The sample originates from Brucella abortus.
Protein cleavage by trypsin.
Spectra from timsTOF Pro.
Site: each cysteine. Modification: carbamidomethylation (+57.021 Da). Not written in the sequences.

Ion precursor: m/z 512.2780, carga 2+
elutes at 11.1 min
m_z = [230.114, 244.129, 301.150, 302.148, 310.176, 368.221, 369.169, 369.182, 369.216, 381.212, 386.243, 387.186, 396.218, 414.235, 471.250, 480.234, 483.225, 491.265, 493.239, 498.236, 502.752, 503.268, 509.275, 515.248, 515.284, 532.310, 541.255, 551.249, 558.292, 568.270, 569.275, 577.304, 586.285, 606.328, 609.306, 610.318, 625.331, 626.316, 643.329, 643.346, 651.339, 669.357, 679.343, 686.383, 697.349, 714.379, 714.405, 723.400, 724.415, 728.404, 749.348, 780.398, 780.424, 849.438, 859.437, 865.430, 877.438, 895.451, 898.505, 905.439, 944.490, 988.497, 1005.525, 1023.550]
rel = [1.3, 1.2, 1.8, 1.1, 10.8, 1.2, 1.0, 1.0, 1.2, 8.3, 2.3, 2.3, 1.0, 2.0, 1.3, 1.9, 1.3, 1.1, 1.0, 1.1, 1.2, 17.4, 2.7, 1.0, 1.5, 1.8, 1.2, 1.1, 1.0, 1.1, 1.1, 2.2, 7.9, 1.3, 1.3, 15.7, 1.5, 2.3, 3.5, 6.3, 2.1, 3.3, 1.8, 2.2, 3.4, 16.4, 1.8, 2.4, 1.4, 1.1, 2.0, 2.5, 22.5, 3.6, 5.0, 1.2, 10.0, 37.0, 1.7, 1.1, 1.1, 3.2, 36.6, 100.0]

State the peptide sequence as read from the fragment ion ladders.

The uncharged mass of the precursor at m/z 512.2780 (2+) is 1022.541 Da.

y series, reading in from the C-terminus, initial value water plus a proton (19.018):
y2 310.176: +291.158 = maybe K + Y; order not shown
y3 381.212: +71.036 = A
y4 509.275: +128.063 = Q
y5 610.318: +101.043 = T
y6 723.400: +113.082 = L/I
y7 780.424: +57.024 = G
y8 895.451: +115.027 = D
Going from the last y ion to the whole peptide (MH+): 128.10 = K

b ladder from the N-terminus, baseline proton = 1.007:
b2 244.129: +243.122 = maybe D + K, or R + S; order not shown
b3 301.150: +57.021 = G
b4 414.235: +113.085 = L/I
b5 515.284: +101.049 = T
b6 643.346: +128.062 = Q
b7 714.379: +71.033 = A
b8 877.438: +163.059 = Y
Last b ion to MH+ minus water: 128.10 = K

Answer: the peptide is KDGLTQAYK, with calculated mass 1022.540 Da. Caveat: nothing in these steps tells L from I.

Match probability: 0.99
Marked peaks:
1023.550  prec+
895.451  y_8+
780.424  y_7+
503.268  prec-H2O++
714.379  b_7+
610.318  y_5+
310.176  y_2+
877.438  b_8+
381.212  y_3+
643.346  b_6+
859.437  b_8-H2O+
697.349  b_7-NH3+
509.275  y_4+
723.400  y_6+
387.186  internal-DGLT
386.243  a_4+
626.316  b_6-NH3+
686.383  a_7+
414.235  b_4+
301.150  b_3+
515.284  b_5+
625.331  b_6-H2O+
230.114  internal-TQ
244.129  b_2+
491.265  y_4-H2O+